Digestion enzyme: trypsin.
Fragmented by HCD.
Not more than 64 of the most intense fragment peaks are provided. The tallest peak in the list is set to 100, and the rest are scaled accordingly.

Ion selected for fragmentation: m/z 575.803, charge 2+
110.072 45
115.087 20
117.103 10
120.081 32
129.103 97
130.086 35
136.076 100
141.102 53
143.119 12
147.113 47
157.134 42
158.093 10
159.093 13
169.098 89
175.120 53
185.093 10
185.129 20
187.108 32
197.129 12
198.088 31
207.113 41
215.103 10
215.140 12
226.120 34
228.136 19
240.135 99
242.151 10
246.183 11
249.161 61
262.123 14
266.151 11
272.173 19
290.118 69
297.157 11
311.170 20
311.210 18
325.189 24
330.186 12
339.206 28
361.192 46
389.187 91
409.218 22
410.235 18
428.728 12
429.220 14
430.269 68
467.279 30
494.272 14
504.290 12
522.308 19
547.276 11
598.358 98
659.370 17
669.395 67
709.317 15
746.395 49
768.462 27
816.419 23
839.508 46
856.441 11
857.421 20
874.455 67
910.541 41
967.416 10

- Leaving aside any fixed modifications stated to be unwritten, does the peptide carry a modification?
  Modifications to report: none.

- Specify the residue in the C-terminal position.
  R, that is, arginine.

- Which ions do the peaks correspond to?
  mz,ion
110.07,imm H
120.08,imm F
136.08,imm Y
158.09,y1-NH3
175.12,y1
249.16,a2
330.19,y5 2+
409.22,y3
428.73,y7-H2O 2+
429.22,y7-NH3 2+
494.27,y8 2+
504.29,y4-H2O
522.31,y4
659.37,y5
746.40,y6
856.44,y7-H2O
857.42,y7-NH3
874.46,y7

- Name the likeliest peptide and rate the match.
  YIQSHLFSR [0.99]
Probable second peptide in the scan: AAPAAVAPAPSVK (2+), giving y1 147.11, b3 240.14, y2 246.18, b4 311.17, y4 430.27, y6 598.36, y7 669.40, y8 768.46, y10 910.54